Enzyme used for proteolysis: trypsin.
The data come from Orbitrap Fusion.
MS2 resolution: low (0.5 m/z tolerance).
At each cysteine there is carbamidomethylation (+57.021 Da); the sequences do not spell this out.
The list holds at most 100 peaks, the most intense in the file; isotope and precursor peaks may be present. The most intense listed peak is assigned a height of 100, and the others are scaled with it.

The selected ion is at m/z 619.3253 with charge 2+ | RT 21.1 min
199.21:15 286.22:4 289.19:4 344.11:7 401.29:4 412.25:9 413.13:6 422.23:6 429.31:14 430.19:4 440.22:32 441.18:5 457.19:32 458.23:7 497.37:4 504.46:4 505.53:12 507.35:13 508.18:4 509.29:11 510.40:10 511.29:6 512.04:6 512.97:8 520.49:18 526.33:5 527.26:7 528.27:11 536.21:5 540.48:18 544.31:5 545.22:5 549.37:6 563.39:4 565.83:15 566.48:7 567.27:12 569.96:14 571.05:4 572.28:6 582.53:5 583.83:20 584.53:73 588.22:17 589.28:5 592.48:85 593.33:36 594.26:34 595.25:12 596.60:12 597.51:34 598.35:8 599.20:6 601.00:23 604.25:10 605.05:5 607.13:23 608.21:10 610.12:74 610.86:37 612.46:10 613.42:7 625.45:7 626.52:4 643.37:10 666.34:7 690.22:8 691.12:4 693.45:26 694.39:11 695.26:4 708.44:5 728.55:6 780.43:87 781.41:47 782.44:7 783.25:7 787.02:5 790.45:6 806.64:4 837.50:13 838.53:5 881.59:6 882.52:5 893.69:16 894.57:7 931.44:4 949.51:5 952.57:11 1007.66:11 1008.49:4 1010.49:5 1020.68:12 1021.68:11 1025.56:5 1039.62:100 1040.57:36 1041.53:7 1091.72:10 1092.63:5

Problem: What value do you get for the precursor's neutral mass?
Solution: It comes to 1236.636 Da, via (m/z − 1.00728) × 2.

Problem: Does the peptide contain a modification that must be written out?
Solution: Modifications to report: none.

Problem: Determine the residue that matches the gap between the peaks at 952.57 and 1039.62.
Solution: Spacing 87.05 -> serine (S), residue mass 87.03.

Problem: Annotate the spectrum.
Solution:
m/z 289.19: y3
m/z 693.45: y6
m/z 780.43: y7
m/z 837.50: y8
m/z 952.57: y9
m/z 1039.62: y10
m/z 520.49: y10^2
m/z 569.96: y11^2
m/z 199.21: b2
m/z 286.22: b3
m/z 401.29: b4
m/z 545.22: b6
m/z 708.44: b7
m/z 949.51: b9
m/z 1020.68: b10
m/z 1091.72: b11
m/z 440.22: b5-18
m/z 527.26: b6-18
m/z 931.44: b9-18
m/z 610.12: p-18^2
m/z 441.18: b5-18 iso1
m/z 694.39: y6 iso1
m/z 781.41: y7 iso1
m/z 838.53: y8 iso1
m/z 1040.57: y10 iso1
m/z 1092.63: b11 iso1

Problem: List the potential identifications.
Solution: {"VVSDGSYQIAAK": 0.99}

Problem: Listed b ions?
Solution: b2, b3, b4, b6, b7, b9, b10 and b11.

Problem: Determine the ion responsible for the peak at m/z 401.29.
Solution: m/z 401.29 is identified as b4, representing the first 4 residues (VVSD), charge 1+.

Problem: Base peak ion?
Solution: The signal at m/z 1039.62 corresponds to y10, namely the last 10 residues (SDGSYQIAAK), charge 1+.